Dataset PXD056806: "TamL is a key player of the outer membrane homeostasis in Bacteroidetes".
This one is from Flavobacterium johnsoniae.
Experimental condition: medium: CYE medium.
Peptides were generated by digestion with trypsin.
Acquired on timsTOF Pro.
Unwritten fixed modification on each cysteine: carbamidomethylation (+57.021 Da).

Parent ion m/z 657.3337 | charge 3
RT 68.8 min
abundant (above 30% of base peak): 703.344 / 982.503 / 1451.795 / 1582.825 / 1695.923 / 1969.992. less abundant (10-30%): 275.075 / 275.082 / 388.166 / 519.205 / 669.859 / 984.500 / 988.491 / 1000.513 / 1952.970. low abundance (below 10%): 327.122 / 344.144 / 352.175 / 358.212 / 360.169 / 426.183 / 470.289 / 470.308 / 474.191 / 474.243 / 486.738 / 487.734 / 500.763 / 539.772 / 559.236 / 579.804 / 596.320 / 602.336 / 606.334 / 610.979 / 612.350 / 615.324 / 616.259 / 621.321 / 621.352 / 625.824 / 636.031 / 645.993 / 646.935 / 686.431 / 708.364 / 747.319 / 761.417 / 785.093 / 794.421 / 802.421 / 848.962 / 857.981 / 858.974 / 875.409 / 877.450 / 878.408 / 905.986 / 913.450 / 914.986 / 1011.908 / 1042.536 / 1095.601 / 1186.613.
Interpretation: CNLMLDKIPT[-18.0106]VPMAQEK - 85%
Monoisotopic mass: 1968.9835 Da
Mass error: -2.2 ppm
Matched intensity: 64%
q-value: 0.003
Protein: RagB/SusD domain protein (Fjoh_4815, A5FAF6)
Protein positions: 118-134
Species: Flavobacterium johnsoniae
Observed mass: 1968.979 Da
Matched peaks:
* 275.082 = b_2
* 352.175 = y_6++
* 360.169 = a_3
* 388.166 = b_3
* 519.205 = b_4
* 612.350 = y_11++
* 625.824 = b_11-NH3++
* 669.859 = y_12++
* 703.344 = y_6
* 747.319 = b_6
* 802.421 = y_7
* 875.409 = b_7
* 982.503 = y_9
* 988.491 = b_8
* 1095.601 = y_10
* 1451.795 = y_13
* 1582.825 = y_14
* 1695.923 = y_15
* 1969.992 = precursor